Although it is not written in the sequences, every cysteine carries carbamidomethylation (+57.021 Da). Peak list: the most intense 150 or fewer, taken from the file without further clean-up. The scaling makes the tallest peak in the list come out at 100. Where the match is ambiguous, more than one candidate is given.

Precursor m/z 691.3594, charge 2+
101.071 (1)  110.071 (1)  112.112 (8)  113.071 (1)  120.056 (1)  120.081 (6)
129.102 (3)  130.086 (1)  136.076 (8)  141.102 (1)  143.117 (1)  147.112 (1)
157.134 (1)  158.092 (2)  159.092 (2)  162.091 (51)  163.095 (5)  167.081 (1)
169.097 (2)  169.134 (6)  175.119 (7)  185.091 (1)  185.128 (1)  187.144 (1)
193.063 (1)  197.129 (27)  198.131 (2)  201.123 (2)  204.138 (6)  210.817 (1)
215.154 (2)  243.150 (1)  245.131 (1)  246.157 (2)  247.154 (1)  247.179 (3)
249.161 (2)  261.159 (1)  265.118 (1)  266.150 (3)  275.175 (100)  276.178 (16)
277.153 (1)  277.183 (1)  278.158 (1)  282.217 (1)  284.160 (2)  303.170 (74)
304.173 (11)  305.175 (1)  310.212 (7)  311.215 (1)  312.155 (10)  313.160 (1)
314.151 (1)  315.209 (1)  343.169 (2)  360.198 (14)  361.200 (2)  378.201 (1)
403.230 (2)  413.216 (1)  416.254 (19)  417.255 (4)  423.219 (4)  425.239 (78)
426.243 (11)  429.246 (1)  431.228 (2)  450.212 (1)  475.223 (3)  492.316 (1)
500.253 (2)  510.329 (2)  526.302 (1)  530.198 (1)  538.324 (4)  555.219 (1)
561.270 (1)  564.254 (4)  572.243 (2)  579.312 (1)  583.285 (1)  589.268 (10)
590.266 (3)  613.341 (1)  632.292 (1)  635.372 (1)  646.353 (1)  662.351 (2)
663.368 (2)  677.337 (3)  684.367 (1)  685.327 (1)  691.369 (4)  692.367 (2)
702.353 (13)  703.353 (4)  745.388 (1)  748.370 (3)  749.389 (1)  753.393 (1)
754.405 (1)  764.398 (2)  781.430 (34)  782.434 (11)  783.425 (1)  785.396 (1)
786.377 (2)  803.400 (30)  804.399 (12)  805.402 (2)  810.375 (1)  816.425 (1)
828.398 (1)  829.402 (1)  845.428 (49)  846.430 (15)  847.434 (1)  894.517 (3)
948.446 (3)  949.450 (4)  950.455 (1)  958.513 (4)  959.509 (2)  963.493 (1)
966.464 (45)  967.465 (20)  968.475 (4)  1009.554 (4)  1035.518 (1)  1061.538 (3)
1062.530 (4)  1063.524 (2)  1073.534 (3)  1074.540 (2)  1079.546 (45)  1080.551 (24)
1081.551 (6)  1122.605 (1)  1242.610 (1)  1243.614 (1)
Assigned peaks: y1 = 175.119, y2 = 246.157, y3 = 360.198, y4 = 475.223, y5 = 589.268, y6 = 702.353, y7 = 803.400, y8 = 966.464, y9 = 1079.546, y10 = 1242.610, b2 = 303.170, b3 = 416.254, b4 = 579.312, y1-NH3 = 158.092, y3-NH3 = 343.169, y5-NH3 = 572.243, y6-NH3 = 685.327, y7-H2O = 785.396, y7-NH3 = 786.377, y8-H2O = 948.446, y9-H2O = 1061.538, y9-NH3 = 1062.530, b5-H2O = 662.351, a1 = 112.112, a2 = 275.175, YL-CO internal = 249.161, YT internal = 265.118, YL internal = 277.153, LYT internal = 378.201, imm Y = 136.076, a2 M+1 = 276.178, a2 M+2 = 277.183, b2 M+1 = 304.173, b2 M+2 = 305.175, y3 M+1 = 361.200, b3 M+1 = 417.255, y6 M+1 = 703.353, y7 M+1 = 804.399, y7 M+2 = 805.402, y8 M+1 = 967.465, y8 M+2 = 968.475, y9-NH3 M+1 = 1063.524, y9 M+1 = 1080.551, y9 M+2 = 1081.551, y10 M+1 = 1243.614
Candidate sequences: {"(+26)-IYLYTLNDNAR": "85%", "something else": "15%"}
Mods: an acetaldehyde adduct on the N-terminus | Calculated mass: 1380.7038 Da | Error: +0.3 ppm | Share of listed intensity explained: 53% | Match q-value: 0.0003 | From protein: Fibronectin (FN1, P02751) | Location: 1972-1982 | Precursor neutral mass: 1380.704 Da

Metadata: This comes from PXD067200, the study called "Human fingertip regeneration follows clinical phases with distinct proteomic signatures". Organism of origin: Homo sapiens. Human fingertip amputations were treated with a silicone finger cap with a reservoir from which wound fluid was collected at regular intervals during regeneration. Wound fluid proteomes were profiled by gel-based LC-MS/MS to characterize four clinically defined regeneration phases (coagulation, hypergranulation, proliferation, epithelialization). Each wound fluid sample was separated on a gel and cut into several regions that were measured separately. Sample details: material: wound fluid; clinical group: fingertip amputation wound; treatment: silicone finger cap. The proteins had been digested by trypsin. The mass spectrometer used for acquisition was Q Exactive HF.